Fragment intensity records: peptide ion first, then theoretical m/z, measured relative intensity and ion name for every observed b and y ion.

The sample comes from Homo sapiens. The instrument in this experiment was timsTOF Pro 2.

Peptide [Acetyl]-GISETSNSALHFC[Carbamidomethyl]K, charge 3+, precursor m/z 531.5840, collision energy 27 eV
300.1554 49 b3
488.7371 91 y8 2+
532.2531 78 y9 2+
582.7770 56 y10 2+
617.2777 9 b6
647.2982 100 y11 2+
723.8195 31 b13 2+
731.3206 19 b7
862.4240 23 y7
976.4669 11 y8
1164.5466 19 y10

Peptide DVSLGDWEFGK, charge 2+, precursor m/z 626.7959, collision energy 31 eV
204.1343 48 y2
302.1347 34 b3
415.2187 25 b4
480.2453 40 y4
666.3246 25 y5
781.3515 18 y6
838.3730 79 y7
902.3890 25 b8
951.4570 12 y8
1038.4891 100 y9
1137.5575 25 y10

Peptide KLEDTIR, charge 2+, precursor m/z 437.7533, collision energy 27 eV
288.2030 8 y2
371.2289 10 b3
389.2507 9 y3
486.2558 7 b4
504.2776 17 y4
633.3203 92 y5
700.3876 6 b6
746.4043 100 y6

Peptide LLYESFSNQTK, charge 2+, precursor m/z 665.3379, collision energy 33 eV
248.1605 17 y2
390.2387 39 b3
490.2620 31 y4
519.2813 41 b4
577.2940 41 y5
606.3134 30 b5
724.3624 100 y6
811.3945 36 y7
840.4138 36 b7
940.4371 30 y8
954.4567 16 b8
1103.5004 67 y9
1216.5845 18 y10

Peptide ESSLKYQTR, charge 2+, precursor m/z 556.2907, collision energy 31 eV
276.1666 69 y2
304.1139 58 b3
404.2252 52 y3
417.1980 24 b4
567.2885 71 y4
695.3835 100 y5
708.3563 46 b6
808.4676 27 y6
836.4149 33 b7
895.4996 43 y7
982.5316 14 y8

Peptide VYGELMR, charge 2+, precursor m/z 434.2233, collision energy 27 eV
263.1390 5 b2
306.1594 5 y2
320.1605 6 b3
419.2435 7 y3
548.2861 10 y4
605.3076 100 y5
768.3709 27 y6

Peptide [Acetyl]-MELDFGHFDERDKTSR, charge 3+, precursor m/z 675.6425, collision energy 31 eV
303.1009 100 b2
416.1850 72 b3
446.2358 82 y7 2+
531.2119 53 b4
577.2834 64 y9 2+
606.3206 65 y5
645.8129 91 y10 2+
674.3237 58 y11 2+
747.8578 82 y12 2+
805.3713 81 y13 2+
861.9133 74 y14 2+
891.4643 66 y7
926.4346 88 y15 2+